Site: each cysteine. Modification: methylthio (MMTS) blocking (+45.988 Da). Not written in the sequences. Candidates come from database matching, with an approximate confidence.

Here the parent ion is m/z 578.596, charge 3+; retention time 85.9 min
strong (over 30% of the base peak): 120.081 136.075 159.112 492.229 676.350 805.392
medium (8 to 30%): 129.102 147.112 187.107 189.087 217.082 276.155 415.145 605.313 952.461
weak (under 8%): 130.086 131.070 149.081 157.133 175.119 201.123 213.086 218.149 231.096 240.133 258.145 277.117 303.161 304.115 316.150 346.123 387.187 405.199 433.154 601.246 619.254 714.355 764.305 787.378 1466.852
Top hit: SVETSDYFEAISEEK
Posterior probability: 0.99
Formula: C75H112N16O31; Explained intensity: 91%; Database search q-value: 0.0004; Residues whose order the peaks leave open: S1-V2, T4-D6
Labelled peaks: imm. F 120.081 | y1-H2O 129.102 | y1-NH3 130.086 | imm. Y 136.075 | y1 147.112 | a2 159.112 | b2 187.107 | TS internal 189.087 | IS internal 201.123 | ET-H2O internal 213.086 | SE internal 217.082 | ET internal 231.096 | y2-H2O 258.145 | y2 276.155 | FE internal 277.117 | y5²⁺ 303.161 | TSD internal 304.115 | b3 316.150 | SEE internal 346.123 | y3-H2O 387.187 | y3 405.199 | ETSD internal 433.154 | y4 492.229 | b6-H2O 601.246 | y5 605.313 | b6 619.254 | y6 676.350 | b7-H2O 764.305 | y7-H2O 787.378 | y7 805.392 | y8 952.461

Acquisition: Sample: Marchantia polymorpha. The protein sample was treated with trypsin for digestion. Setup: Orbitrap Exploris 480, HCD.